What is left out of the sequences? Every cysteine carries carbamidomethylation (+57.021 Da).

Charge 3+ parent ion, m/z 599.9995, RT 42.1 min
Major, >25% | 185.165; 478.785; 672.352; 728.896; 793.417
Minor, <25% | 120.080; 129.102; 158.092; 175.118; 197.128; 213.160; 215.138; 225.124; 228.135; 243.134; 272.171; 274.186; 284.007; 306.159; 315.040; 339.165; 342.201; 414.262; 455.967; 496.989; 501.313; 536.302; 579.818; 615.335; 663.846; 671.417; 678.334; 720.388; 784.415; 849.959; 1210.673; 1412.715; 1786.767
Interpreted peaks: 158.092 y1-NH3, 175.118 y1, 185.165 a2, 213.160 b2, 215.138 int. LE-CO, 225.124 int. LE-H2O, 228.135 int. LN, 243.134 int. LE, 274.186 y2, 342.201 b3, 414.262 y7(2+), 478.785 y8(2+), 501.313 y4, 536.302 y9(2+), 579.818 y10(2+), 615.335 y11(2+), 663.846 y12-NH3(2+), 671.417 y6, 672.352 y12(2+), 720.388 y13-NH3(2+), 728.896 y13(2+), 784.415 y14-H2O(2+), 793.417 y14(2+), 849.959 y15(2+)
Top candidate: VLELNASDERGIQVVR (prob. 99%)
Backbone bonds with an ion: 13 of 15
Protein: Replication factor C subunit 4 (RFC4, P35249)
Residues: 105-120
Organism: Homo sapiens
Observed mass: 1796.977 Da

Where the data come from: Taxon: Homo sapiens. Proteolysis was carried out with trypsin. Fragmentation technique: HCD.